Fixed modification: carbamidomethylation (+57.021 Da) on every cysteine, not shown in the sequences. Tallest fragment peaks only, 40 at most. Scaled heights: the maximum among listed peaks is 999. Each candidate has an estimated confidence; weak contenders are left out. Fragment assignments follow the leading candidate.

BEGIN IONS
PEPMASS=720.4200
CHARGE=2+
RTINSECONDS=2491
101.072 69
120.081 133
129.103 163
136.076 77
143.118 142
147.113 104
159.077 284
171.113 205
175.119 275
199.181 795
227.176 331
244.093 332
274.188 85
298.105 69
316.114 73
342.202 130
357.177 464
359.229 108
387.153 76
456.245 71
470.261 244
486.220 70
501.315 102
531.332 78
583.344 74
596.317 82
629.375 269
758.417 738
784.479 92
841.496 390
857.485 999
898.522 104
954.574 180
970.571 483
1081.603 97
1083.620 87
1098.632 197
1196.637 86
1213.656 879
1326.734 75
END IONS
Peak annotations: y1 = 175.12, y2 = 274.19, y4 = 501.32, y5 = 629.38, y6 = 758.42, y7 = 857.49, y8 = 970.57, y9 = 1098.63, y10 = 1213.66, y11 = 1326.73, b2 = 227.18, b3 = 342.20, b4 = 470.26, b5 = 583.34, y9-NH3 = 1081.60, y10-NH3 = 1196.64, a2 = 199.18, internal DQ = 244.09, internal IDQ = 357.18, internal DQLV = 456.25, immonium Q = 101.07
Top candidate: IIDQLVEQNLVR, tentative; or IIDQLVEQNIVR, tentative

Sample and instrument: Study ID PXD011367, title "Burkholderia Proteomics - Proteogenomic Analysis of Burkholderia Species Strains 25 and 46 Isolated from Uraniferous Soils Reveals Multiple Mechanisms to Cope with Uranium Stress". Organism of origin: Burkholderia sp. H5.7(2011). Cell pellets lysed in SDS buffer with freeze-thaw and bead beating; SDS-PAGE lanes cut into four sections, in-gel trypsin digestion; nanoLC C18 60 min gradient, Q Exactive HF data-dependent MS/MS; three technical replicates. Sample details: strain: SRS-46; genome: SAMN08567954; material: cells; treatment: untreated (no uranium); dose: 0 µM uranium; time: 1 day; medium: 4 M medium with 0.04% yeast extract. The sample was digested using trypsin.